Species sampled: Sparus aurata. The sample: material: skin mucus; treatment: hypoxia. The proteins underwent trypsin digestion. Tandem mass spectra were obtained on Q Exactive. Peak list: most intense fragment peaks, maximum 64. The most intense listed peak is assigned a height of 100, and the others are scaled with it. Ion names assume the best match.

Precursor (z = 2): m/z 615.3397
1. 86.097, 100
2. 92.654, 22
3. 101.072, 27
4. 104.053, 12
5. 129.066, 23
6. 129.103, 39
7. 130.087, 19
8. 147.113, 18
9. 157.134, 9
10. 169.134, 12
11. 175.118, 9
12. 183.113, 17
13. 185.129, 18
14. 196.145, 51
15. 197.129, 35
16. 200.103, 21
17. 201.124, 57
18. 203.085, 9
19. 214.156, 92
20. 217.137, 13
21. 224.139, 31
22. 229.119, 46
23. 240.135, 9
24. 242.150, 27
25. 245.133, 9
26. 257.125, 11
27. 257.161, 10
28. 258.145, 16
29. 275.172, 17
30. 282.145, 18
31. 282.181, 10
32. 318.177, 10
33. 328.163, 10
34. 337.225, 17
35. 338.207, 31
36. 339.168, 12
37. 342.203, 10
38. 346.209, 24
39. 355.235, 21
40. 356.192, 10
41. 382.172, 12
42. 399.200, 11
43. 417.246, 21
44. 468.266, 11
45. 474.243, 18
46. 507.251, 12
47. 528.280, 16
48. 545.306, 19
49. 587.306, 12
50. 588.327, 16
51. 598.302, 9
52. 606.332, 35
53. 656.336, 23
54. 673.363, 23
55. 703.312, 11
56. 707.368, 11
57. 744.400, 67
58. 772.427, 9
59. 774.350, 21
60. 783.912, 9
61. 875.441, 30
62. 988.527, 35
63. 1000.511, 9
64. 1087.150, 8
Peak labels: Imm-L/I = 86.097, a1 = 101.072, Imm-M = 104.053, y1-18 = 129.103, y1-17 = 130.087, y1 = 147.113, internal AQ = 200.103, internal MA = 203.085, a2 = 214.156, internal LM-28 = 217.137, b2-18 = 224.139, b2 = 242.150, internal LM = 245.133, internal QQ = 257.125, y2-18 = 257.161, y2-17 = 258.145, y2 = 275.172, internal AQQ = 328.163, b3-18 = 337.225, b3-17 = 338.207, y3 = 346.209, b3 = 355.235, internal AQQA = 399.200, y4 = 417.246, b4-18 = 468.266, y5-17 = 528.280, y5 = 545.306, parent-18^2+ = 606.332, y6-17 = 656.336, y6 = 673.363, y7 = 744.400, y8 = 875.441, y9 = 988.527
Putative IDs:
#1 QILMAQQAAQK (prob. 99%)
Modified residues: none
Share of listed intensity explained: 62%
Bond coverage: 9 of 10
Organism: Sparus aurata
Observed mass: 1228.665 Da
Order not fixed by the main ion series: Q1-I2